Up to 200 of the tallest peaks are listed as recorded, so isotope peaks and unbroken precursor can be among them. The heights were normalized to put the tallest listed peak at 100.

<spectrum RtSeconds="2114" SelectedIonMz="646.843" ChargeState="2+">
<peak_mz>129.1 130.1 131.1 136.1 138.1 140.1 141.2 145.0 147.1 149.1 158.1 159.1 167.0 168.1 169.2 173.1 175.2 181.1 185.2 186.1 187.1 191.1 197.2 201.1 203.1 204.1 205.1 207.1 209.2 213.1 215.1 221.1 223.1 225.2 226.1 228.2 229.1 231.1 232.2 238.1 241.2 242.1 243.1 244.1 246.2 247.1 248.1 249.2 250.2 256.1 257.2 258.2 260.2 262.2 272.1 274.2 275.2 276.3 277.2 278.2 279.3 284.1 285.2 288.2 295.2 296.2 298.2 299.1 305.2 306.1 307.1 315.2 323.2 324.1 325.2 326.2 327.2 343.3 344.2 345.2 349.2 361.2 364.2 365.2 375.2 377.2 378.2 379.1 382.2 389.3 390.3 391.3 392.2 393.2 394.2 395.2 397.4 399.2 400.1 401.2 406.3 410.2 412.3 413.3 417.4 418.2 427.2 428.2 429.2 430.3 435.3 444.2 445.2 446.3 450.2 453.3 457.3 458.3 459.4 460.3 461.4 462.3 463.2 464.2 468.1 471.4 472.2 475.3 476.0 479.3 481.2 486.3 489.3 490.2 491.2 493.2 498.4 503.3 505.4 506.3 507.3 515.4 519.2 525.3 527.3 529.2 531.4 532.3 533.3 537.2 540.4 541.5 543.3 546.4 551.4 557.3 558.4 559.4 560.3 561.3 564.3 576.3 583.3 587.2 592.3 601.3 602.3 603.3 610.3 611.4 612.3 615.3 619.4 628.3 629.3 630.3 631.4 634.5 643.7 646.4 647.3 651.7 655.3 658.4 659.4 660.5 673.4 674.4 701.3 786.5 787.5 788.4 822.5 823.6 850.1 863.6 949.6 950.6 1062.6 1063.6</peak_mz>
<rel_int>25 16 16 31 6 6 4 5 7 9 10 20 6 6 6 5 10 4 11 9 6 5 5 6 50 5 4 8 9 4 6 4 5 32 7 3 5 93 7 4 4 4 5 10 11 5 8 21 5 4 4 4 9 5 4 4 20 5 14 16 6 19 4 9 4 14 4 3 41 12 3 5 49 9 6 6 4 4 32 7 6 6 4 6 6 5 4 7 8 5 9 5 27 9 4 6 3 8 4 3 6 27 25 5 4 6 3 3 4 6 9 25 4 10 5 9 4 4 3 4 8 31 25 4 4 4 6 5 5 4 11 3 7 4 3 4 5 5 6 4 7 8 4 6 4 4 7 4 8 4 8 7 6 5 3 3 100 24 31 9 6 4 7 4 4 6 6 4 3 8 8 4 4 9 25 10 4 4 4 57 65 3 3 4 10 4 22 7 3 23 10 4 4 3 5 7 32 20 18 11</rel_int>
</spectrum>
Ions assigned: 147.1 (y1 +K), 275.2 (y2 +K), 390.3 (y3 +D), 461.4 (y4 +A), 558.4 (y5 +P), 673.4 (y6 +D), 786.5 (y7 +L), 949.6 (y8 +Y), 1062.6 (y9 +L), 231.1 (b2 +TE), 344.2 (b3 +L), 507.3 (b4 +Y), 129.1 (y1-H2O), 444.2 (y4-NH3), 540.4 (y5-H2O), 655.3 (y6-H2O), 213.1 (b2-H2O), 326.2 (b3-H2O), 489.3 (b4-H2O), 602.3 (b5-H2O), 203.1 (a2), 479.3 (a4), 136.1 (immonium Y), 445.2 (y4-NH3+i), 559.4 (y5+i), 674.4 (y6+i), 787.5 (y7+i), 950.6 (y8+i), 1063.6 (y9+i)
Potential peptides:
#1 TELYLDPADKK - confident
PTMs: none
Elemental formula: C58H93N13O20
Monoisotopic mass: 1291.6660 Da
Bond coverage: 9 of 10
Source protein: Acetyl-CoA carboxylase, putative (Tb08.10K10.720, Q57YR7)
Protein positions: 1475-1485
Neutral mass: 1291.671 Da
Specificity: one end was not made by the enzyme
Order not shown by the fragments: T1-E2

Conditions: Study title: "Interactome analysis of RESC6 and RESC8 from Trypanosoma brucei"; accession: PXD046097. The sample originates from Trypanosoma brucei. Digested with trypsin. MS/MS on Orbitrap Fusion Lumos, fragmentation by HCD. MS2 resolution: low (0.5 m/z tolerance).